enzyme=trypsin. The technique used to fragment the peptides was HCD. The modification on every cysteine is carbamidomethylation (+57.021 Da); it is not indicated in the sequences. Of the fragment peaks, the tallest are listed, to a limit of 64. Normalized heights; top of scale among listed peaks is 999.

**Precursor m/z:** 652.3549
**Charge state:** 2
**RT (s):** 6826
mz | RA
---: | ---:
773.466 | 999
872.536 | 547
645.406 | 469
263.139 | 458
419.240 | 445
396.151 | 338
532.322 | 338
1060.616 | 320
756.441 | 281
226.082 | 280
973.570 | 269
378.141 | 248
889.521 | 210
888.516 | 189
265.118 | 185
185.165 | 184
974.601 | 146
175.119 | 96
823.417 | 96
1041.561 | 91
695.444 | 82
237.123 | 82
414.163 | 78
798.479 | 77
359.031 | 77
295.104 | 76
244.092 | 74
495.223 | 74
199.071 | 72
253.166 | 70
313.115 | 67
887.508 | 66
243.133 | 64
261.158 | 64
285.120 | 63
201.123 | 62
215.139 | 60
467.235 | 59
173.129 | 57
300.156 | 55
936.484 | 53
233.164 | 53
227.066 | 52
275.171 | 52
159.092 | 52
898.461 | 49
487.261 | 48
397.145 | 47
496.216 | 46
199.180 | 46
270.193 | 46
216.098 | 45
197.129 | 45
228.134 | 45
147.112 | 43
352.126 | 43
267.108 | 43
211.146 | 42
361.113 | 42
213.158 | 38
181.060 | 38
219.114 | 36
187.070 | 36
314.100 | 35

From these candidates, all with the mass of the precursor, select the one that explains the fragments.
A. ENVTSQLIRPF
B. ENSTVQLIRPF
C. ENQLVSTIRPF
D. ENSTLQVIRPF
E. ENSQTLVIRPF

(B)

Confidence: 99%
Fragment ions:
263.14: y2 +PF
419.24: y3 +R
532.32: y4 +I
645.41: y5 +L
773.47: y6 +Q
872.54: y7 +V
973.57: y8 +T
1060.62: y9 +S
244.09: b2 +EN
1041.56: b9
756.44: y6-NH3
226.08: b2-H2O
227.07: b2-NH3
313.12: b3-H2O
314.10: b3-NH3
414.16: b4-H2O
216.10: a2
173.13: int(TV-CO)
201.12: int(TV)
228.13: int(VQ)
270.19: int(IR)